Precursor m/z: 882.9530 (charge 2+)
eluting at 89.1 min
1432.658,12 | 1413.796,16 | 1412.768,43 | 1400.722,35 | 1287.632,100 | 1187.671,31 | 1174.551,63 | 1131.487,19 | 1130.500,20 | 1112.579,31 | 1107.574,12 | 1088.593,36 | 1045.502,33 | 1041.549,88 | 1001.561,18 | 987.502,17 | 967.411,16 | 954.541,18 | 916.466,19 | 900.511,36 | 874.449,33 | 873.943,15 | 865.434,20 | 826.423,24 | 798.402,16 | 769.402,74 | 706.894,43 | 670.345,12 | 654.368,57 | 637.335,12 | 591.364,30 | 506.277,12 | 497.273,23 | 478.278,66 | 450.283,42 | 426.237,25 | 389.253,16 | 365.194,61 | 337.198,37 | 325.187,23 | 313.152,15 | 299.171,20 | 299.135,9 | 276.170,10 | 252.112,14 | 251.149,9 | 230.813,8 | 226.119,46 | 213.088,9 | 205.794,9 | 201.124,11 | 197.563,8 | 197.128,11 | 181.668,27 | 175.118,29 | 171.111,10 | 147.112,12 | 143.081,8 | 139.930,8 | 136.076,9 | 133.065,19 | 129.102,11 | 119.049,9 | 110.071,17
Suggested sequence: IGGHLLEEFDHQLTR (secure)
Theoretical neutral mass: 1763.8955 Da; Precursor error: -2.3 ppm; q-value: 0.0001; Protein match: 3-oxoacyl-[acyl-carrier-protein] synthase 2 (kasB, P9WQD7); Position in protein: 59-73; Order not shown by the fragments: G3-H4, H11-Q12
Peak assignments:
m/z 175.118: y1
m/z 276.170: y2
m/z 389.253: y3
m/z 654.368: y5
m/z 769.402: y6
m/z 916.466: y7
m/z 1045.502: y8
m/z 1174.551: y9
m/z 1287.632: y10
m/z 1400.722: y11
m/z 826.423: y14^2
m/z 171.111: b2
m/z 365.194: b4
m/z 478.278: b5
m/z 591.364: b6
m/z 637.335: y5-17
m/z 337.198: a4
m/z 450.283: a5
m/z 873.943: parent-18^2
m/z 874.449: parent-17^2
m/z 251.149: internal-HL
m/z 252.112: internal-GGH
m/z 110.071: imm H

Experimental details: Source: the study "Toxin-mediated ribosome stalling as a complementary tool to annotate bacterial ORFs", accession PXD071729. The origin of the sample is Mycobacterium tuberculosis H37Rv. For digestion, trypsin was used. The spectra were recorded on Orbitrap Eclipse.